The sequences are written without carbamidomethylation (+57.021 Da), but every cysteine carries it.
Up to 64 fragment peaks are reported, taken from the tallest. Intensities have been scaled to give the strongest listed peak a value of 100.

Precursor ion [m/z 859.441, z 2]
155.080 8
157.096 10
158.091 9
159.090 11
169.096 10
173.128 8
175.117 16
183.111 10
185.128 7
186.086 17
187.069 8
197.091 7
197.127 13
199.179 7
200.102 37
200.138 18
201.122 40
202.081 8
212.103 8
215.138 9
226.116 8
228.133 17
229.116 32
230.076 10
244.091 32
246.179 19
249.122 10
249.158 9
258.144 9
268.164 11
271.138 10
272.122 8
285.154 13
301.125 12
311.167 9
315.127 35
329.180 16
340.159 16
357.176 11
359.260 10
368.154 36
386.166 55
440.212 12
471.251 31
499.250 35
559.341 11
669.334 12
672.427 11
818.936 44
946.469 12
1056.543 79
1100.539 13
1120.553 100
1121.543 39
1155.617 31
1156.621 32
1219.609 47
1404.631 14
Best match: AAGADIVGM[+15.9949]EDLAELVK (confidence 0.99)
Monoisotopic mass: 1716.8604 Da
Bond coverage: 9 of 16
Order not fixed by the main ion series: A1-G3, G8-D11, A13-E14, V16-K17
Identified fragments: y2 +VK at 246.179, y3 +L at 359.260, y5 +AE at 559.341, y6 +L at 672.427, y10 at 1120.553, y11 +V at 1219.609, b3 +AAG at 200.102, b4 +A at 271.138, b5 +D at 386.166, b6 +I at 499.250, y10-CH4SO at 1056.543, y11-CH4SO at 1155.617, b5-H2O at 368.154, a6 at 471.251, internal GAD at 244.091, internal AGAD at 315.127, internal GADI at 357.176, y11-CH4SO+i at 1156.621

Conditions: Proteolysis was carried out with trypsin. The spectra were recorded on Q Exactive.